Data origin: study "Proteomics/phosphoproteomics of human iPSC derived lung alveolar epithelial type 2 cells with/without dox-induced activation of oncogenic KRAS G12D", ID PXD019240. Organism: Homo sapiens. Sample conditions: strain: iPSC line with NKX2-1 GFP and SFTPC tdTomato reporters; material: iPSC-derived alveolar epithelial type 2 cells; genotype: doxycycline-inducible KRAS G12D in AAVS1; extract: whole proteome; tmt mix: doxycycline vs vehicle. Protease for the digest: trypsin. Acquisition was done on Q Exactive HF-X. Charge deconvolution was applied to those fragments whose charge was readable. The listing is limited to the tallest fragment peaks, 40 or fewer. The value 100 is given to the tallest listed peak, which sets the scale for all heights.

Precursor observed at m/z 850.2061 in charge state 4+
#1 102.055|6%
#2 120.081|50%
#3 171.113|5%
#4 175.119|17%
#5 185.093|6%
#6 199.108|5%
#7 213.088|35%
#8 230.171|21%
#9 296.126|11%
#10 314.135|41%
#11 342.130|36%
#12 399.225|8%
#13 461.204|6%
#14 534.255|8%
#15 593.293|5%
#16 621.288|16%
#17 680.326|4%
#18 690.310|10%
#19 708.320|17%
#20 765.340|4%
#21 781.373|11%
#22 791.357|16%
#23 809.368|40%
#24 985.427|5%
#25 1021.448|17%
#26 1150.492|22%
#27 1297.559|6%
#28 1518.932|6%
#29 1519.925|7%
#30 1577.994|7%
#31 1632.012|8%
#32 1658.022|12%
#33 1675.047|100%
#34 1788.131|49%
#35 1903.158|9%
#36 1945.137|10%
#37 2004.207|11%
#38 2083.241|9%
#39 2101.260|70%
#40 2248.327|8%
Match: [TMT6plex]-SC[Carbamidomethyl]GSSTPDEFPTDIPGTK[TMT6plex]GNFK[TMT6plex]LVR
Probability: 0.99
Alternative assignments: none close
Modified residues: a TMT 6/10/11-plex tag on the N-terminus, carbamidomethylation on C2, a TMT 6/10/11-plex tag on K18 and a TMT 6/10/11-plex tag on K22
Theoretical neutral mass: 3396.7956 Da
Backbone bonds with an ion: 13 of 24
Source protein: Eukaryotic translation initiation factor 2 subunit 3 (EIF2S3, P41091)
Residues: 104-128
Observed mass: 3396.795 Da
Identified fragments: immonium E = 102.055; immonium F = 120.081; internal TP-CO = 171.113; y1 = 175.119; internal PD-CO = 185.093; internal TP = 199.108; internal PD = 213.088; cleaved tag = 230.171; internal TPD-H2O = 296.126; internal TPD = 314.135; internal PDE = 342.130; internal FPTD = 461.204; b3 = 534.255; a4 = 593.293; b4 = 621.288; a5 = 680.326; b5-H2O = 690.310; b5 = 708.320; a6 = 781.373; b6-H2O = 791.357; b6 = 809.368; b8 = 1021.448; b9 = 1150.492; b10 = 1297.559; y10 = 1577.994; y11-NH3 = 1658.022; y11 = 1675.047; y12 = 1788.131; y13 = 1903.158; y14 = 2004.207; y15-H2O = 2083.241; y15 = 2101.260; y16 = 2248.327